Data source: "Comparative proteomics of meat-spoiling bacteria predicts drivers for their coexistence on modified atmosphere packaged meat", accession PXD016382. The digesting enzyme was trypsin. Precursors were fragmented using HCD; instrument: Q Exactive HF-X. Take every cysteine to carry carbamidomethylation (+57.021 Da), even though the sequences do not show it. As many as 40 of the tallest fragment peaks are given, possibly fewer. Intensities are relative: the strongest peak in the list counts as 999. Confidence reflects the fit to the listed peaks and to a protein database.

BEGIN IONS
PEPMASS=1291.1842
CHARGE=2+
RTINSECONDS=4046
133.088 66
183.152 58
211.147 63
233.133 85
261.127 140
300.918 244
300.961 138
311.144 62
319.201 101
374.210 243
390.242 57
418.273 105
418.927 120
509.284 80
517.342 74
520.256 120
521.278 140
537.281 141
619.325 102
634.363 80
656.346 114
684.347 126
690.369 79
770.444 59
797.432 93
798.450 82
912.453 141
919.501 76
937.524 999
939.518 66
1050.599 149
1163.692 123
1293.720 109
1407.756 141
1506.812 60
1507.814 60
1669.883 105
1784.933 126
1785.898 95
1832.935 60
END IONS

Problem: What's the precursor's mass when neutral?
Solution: 2580.354 Da, where the mass equals 2 times (m/z − 1.00728).

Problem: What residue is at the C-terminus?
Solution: Lysine (K).

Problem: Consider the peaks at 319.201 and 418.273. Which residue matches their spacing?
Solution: Peak-to-peak difference 99.072; matches valine (V), residue mass 99.068.

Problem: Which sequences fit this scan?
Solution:
1) YPIYFIDYVDELIPGEHVVATK 0.99

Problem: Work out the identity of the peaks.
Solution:
| m/z | ion |
|---|---|
| 937.524 | y9 |
| 374.210 | b3 |
| 1050.599 | y10 |
| 912.453 | b7 |
| 1407.756 | y13 |
| 537.281 | b4 |
| 521.278 | internal-PIYF |
| 261.127 | b2 |
| 1784.933 | y16 |
| 684.347 | b5 |
| 1163.692 | y11 |
| 520.256 | internal-PGEHV |
| 1669.883 | y15 |
| 418.273 | y4 |
| 619.325 | internal-PGEHVV |
| 319.201 | y3 |
| 797.432 | b6 |
| 233.133 | a2 |
| 634.363 | internal-PIYFI |
| 509.284 | a4 |
| 919.501 | y9-H2O |
| 517.342 | y5 |
| 211.147 | internal-PI |
| 311.144 | internal-YF |
| 1507.814 | y14 isotope |
| 1506.812 | y14 |
| 183.152 | internal-PI-CO |

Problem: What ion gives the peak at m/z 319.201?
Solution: The ion at m/z 319.201 is y3, corresponding to the last 3 residues (ATK), charge 1+.